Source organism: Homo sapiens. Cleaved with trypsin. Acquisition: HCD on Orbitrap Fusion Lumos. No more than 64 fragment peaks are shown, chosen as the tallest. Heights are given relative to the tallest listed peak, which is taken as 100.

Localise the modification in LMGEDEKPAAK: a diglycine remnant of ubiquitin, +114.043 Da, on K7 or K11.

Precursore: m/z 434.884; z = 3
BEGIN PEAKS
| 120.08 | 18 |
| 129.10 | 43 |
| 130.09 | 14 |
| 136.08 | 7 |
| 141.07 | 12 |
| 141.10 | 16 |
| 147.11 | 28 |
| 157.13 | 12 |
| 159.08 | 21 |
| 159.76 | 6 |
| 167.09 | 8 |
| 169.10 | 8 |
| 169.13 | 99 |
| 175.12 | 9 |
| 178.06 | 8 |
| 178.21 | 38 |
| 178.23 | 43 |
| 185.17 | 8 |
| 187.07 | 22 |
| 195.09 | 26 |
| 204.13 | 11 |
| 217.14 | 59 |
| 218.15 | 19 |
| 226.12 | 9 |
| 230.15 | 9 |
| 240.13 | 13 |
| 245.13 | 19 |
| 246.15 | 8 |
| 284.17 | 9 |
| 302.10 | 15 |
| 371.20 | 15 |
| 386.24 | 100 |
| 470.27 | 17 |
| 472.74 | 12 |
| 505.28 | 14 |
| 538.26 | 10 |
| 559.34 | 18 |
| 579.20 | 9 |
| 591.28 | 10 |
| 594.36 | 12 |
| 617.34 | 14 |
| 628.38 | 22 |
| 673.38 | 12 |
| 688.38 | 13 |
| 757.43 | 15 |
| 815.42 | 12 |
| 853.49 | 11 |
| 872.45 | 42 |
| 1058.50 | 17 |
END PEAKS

The peptide is LMGEDEK[GG]PAAK; the site is K7. Take y1 at 147.11, y2 at 218.15 and y4 at 386.24: this evidence fits K7 and not K11.

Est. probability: 0.99
Identified fragments:
* 147.11 = y1
* 218.15 = y2
* 386.24 = y4
* 628.38 = y5
* 757.43 = y6
* 872.45 = y7
* 1058.50 = y9
* 245.13 = b2
* 129.10 = y1-18
* 130.09 = y1-17
* 217.14 = a2
* 240.13 = int PAA
* 302.10 = int GED